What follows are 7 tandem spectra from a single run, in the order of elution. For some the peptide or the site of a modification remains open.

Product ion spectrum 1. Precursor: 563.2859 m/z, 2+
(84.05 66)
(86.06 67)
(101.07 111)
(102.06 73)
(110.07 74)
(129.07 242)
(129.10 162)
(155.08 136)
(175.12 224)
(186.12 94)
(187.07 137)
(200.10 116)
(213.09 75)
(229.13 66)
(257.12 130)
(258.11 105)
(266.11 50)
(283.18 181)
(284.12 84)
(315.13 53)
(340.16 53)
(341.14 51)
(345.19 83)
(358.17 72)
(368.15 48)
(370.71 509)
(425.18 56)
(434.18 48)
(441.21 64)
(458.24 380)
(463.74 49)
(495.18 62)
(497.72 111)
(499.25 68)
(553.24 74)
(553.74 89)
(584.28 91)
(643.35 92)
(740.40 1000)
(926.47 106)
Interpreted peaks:
175.12  y1
458.24  y4
643.35  y6
740.40  y7
370.71  y7^2
926.47  y9
463.74  y9^2
129.07  b2
200.10  b3
257.12  b4
441.21  y4-NH3
368.15  b5-H2O
101.07  a2
229.13  a4
155.08  internal PG
186.12  internal GK
187.07  internal GE
258.11  internal AGE
266.11  internal GEP-H2O
283.18  internal PGK
284.12  internal GEP
341.14  internal GEPG
84.05  E-H2O immonium
102.06  E immonium
Candidates, best first:
1. GAAGEPGKPGER (almost certain)
Calculated monoisotopic mass: 1124.5574 Da
Measured neutral mass: 1124.557 Da

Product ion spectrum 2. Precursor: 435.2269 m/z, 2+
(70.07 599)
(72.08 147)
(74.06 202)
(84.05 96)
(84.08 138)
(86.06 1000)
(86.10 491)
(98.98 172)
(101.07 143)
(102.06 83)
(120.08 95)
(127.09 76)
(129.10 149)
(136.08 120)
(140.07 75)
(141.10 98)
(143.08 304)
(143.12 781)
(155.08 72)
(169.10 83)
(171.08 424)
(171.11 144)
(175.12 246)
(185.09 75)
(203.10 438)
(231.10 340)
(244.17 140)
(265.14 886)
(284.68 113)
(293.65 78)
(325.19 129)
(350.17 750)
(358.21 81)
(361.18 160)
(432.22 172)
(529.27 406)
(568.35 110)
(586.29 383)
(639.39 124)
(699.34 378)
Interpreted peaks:
175.12  y1
361.18  y3
432.22  y4
529.27  y5
265.14  y5^2
586.29  y6
293.65  y6^2
169.10  b2-H2O
70.07  P immonium
72.08  V immonium
Candidates, best first:
1. SVPGPAADR (almost certain)
Calculated monoisotopic mass: 868.4403 Da
Measured neutral mass: 868.439 Da

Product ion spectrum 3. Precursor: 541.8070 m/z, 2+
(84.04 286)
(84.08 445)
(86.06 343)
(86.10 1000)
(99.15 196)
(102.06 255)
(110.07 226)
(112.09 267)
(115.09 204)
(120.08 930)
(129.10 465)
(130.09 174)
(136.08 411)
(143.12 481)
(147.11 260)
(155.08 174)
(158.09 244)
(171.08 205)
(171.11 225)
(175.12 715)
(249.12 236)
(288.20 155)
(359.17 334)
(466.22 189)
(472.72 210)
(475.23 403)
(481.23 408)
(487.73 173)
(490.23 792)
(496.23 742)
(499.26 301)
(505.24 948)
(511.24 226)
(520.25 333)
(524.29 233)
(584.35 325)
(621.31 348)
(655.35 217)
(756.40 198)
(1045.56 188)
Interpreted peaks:
175.12  y1
584.35  y6
756.40  y8
171.11  b2
499.26  b5
655.35  b7
158.09  y1-NH3
143.12  a2
86.10  L/I immonium
112.09  R-NH3 immonium
Candidates, best first:
1. GLRGDVGPVGR (almost certain)
Calculated monoisotopic mass: 1081.5992 Da
Measured neutral mass: 1081.599 Da

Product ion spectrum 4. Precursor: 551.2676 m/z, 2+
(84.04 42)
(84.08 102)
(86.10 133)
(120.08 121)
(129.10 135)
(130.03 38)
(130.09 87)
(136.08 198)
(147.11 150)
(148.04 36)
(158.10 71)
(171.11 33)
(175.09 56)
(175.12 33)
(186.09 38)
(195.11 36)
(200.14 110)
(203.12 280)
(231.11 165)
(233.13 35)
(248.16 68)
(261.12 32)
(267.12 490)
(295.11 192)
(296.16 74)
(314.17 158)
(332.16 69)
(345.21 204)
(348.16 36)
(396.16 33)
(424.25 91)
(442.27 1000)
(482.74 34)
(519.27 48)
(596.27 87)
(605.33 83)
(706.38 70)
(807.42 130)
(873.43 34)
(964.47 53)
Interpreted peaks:
147.11  y1
248.16  y2
345.21  y3
442.27  y4
605.33  y5
706.38  y6
807.42  y7
295.11  b2
396.16  b3
129.10  y1-H2O
130.09  y1-NH3
424.25  y4-H2O
231.11  b2-CH4SO
332.16  b3-CH4SO
596.27  b5-CH4SO
267.12  a2
519.27  precursor-CH4SO^2
195.11  internal PP
233.13  internal YP-CO
261.12  internal YP
296.16  internal PPT
84.08  K-NH3 immonium
120.08  F immonium
136.08  Y immonium
Candidates, best first:
1. M(ox)FTTYPPTK (almost certain)
Calculated monoisotopic mass: 1100.5212 Da
Measured neutral mass: 1100.521 Da

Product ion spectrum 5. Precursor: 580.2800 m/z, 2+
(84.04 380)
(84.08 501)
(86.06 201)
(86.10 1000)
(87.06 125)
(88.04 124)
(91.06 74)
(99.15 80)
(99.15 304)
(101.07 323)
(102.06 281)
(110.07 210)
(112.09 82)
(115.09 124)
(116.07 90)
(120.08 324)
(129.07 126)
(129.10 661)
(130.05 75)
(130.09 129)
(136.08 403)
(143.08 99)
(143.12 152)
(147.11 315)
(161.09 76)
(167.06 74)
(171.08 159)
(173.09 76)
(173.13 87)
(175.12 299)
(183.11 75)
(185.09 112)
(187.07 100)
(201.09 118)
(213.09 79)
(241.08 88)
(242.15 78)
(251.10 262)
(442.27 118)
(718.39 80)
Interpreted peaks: none made
Candidates, best first: not identified
Measured neutral mass: 1158.545 Da

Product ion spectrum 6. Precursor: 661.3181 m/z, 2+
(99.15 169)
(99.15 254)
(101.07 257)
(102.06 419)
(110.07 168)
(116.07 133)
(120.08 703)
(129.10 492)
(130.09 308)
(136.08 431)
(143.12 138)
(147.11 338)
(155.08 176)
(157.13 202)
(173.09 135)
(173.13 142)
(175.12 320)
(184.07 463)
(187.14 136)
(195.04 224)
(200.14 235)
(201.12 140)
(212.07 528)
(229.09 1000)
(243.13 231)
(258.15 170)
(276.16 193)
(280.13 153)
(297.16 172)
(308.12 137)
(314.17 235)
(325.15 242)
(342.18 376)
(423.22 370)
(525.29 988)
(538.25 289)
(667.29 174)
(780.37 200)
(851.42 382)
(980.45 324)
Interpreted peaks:
147.11  y1
276.16  y2
423.22  y3
538.25  y4
667.29  y5
780.37  y6
851.42  y7
980.45  y8
229.09  b2
342.18  b3
129.10  y1-H2O
130.09  y1-NH3
258.15  y2-H2O
212.07  b2-NH3
325.15  b3-NH3
243.13  internal LE
314.17  internal LEA
102.06  E immonium
120.08  F immonium
Candidates, best first:
1. NNLEALEDFEK (almost certain)
Calculated monoisotopic mass: 1320.6198 Da
Measured neutral mass: 1320.622 Da

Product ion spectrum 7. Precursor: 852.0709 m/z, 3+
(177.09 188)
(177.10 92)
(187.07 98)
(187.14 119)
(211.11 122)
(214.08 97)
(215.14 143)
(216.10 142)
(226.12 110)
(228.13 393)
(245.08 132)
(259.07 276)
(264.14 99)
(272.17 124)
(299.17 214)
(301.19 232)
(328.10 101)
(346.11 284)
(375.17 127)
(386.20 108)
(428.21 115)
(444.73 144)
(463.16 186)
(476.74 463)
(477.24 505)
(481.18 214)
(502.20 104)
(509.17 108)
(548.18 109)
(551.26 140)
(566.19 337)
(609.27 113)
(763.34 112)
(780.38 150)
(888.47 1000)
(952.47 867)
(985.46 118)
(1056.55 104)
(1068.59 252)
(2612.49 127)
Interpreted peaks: none made
Candidates, best first: no confident match
Measured neutral mass: 2553.191 Da

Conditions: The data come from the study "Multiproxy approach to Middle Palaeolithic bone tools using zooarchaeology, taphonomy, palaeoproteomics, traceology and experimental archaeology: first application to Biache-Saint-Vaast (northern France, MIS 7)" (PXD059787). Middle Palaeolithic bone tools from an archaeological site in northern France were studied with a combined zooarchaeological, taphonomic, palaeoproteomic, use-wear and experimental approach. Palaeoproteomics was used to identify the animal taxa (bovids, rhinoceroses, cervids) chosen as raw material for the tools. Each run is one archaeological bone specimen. Protease for the digest: trypsin. Frag. method: HCD.